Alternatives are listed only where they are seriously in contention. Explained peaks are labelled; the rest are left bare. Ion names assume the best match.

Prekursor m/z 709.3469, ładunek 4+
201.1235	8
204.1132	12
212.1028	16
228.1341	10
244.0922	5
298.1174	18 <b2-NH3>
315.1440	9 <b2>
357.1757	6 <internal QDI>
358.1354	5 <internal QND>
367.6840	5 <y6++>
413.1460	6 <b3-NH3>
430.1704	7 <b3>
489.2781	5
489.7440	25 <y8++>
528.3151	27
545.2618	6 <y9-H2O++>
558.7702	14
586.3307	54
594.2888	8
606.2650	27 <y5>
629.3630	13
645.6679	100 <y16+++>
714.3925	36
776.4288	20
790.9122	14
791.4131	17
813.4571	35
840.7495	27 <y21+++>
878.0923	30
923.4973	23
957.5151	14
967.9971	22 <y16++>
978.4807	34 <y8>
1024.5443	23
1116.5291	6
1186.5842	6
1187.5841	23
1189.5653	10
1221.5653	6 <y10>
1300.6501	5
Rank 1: WQDIQNDPRYAILNEPFKGEMNR (confidence 90%)
Modifications: none | Elemental formula: C125H188N36O38S | Precursor mass error: -0.7 ppm | Matched intensity: 41% | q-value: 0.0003 | Species: Mus musculus | Neutral mass: 2833.358 Da | Order not fixed by the main ion series: W1-Q2, I4-D7, P8-L13, N14-E15, P16-F17, G19-R23
Likely interfering peptide: GTAYTFFTPGNLK [z=2] - y5 528.3151, y6 629.3630, y7 776.4288, y8 923.4973, y9 1024.5443

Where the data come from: The specimen is from Mus musculus. Recorded for this sample: material: nuclear extract; extract: GFP-trap immunoprecipitate. Protease: trypsin. Note that the data were acquired on Q Exactive HF-X with HCD fragmentation.